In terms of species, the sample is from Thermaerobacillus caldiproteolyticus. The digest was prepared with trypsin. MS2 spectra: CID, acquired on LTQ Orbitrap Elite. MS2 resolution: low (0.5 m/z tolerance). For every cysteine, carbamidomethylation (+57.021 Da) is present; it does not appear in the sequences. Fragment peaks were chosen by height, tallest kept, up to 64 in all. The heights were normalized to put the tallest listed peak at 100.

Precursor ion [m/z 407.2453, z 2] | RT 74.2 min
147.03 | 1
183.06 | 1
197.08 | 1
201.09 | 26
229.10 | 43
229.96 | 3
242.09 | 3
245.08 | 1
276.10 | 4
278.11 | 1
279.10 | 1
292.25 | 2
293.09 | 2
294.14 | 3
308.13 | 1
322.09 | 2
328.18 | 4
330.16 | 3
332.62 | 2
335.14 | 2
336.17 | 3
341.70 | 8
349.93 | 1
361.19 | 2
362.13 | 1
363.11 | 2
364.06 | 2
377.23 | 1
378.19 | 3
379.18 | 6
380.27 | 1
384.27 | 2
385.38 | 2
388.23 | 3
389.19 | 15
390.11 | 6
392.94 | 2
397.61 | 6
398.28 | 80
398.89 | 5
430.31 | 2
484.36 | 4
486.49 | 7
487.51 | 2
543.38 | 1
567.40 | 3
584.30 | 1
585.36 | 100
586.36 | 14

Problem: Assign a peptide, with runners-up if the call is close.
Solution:
1) DLTRVPL (firm)

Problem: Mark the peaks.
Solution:
328.18 → y3+ +VPL
484.36 → y4+ +R
585.36 → y5+ +T
330.16 → b3+ +DLT
201.09 → a2+
229.10 → b2+ or y2+
398.28 → parent-H2O++
586.36 → y5+ 13C